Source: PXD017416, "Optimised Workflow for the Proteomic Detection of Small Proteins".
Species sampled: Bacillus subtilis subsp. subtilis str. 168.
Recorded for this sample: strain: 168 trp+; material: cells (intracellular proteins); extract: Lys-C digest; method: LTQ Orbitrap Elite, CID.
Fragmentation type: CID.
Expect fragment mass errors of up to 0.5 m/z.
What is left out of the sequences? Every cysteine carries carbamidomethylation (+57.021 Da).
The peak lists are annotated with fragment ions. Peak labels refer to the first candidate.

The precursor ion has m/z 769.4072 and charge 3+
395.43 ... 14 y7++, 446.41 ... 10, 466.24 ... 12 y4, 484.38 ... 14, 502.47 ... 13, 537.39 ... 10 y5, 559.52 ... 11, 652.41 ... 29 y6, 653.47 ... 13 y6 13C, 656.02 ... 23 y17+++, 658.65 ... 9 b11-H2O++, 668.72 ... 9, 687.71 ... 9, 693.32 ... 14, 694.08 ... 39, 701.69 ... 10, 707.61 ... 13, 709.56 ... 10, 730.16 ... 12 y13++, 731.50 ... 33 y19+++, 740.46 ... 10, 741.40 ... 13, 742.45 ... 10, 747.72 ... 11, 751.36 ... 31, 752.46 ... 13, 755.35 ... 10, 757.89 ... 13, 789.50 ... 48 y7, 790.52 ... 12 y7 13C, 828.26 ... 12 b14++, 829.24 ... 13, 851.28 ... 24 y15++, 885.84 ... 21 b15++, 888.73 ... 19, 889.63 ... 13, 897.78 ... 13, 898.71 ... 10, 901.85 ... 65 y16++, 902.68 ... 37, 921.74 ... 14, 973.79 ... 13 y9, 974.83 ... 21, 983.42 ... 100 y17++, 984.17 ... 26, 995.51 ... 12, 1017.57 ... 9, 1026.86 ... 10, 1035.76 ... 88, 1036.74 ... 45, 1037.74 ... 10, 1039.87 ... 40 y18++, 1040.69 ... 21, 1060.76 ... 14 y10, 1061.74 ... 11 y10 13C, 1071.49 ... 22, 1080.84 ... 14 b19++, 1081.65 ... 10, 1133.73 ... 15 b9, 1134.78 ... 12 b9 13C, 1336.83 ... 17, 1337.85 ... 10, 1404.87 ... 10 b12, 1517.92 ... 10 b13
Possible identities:
* DLLYTLERELSALHDAFTAK (almost certain, 99%)
Modified residues: none | Elemental formula: C104H164N26O33 | Theoretical neutral mass: 2305.1954 Da | Error: +1.9 ppm | Intensity explained: 46% | Backbone bonds with an ion: 15 of 19 | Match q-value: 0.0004 | Protein: UPF0358 protein YlaN (ylaN, O07638) | Taxon: Bacillus subtilis | Neutral mass: 2305.200 Da